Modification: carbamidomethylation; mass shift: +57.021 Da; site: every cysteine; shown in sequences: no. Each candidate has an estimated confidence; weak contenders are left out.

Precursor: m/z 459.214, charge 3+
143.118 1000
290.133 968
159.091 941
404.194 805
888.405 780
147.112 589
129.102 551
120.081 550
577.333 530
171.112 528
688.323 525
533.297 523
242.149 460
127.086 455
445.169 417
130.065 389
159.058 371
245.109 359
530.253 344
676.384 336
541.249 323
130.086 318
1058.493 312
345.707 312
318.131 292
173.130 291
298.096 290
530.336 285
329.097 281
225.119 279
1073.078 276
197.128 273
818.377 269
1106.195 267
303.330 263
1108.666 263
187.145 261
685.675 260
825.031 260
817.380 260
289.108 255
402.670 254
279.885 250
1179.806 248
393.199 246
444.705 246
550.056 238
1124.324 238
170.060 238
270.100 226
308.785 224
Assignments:
  147.112 y1
  404.194 y3
  541.249 y4
  817.380 y6
  888.405 y7
  444.705 y7++
  1058.493 y9
  318.131 b2
  688.323 b6
  129.102 y1-H2O
  130.086 y1-NH3
  290.133 a2
  242.149 internal GLA
  445.169 internal FHC
  120.081 immonium F
  159.091 immonium W
  818.377 y6 iso1
Proposed peptide: MWGLAEFHCPK
Posterior probability: 99%
Modified residues: only the fixed ones
Elemental formula: C63H90N16O15S2
Monoisotopic mass: 1374.6213 Da
Intensity explained: 44%
Cleavages seen: 7 of 10
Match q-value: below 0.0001
Protein: Shiftless antiviral inhibitor of ribosomal frameshifting protein homolog (Shfl, Q8CAK3)
Taxon: Mus musculus
Precursor neutral mass: 1374.620 Da
Order taken from the database: M1-W2, G3-L4, C9-P10

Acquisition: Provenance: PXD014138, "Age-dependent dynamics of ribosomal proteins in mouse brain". The sample originates from Mus musculus. Recorded for this sample: strain: CD-1 IGS. The sample was digested using trypsin. Instrument used: Orbitrap Fusion.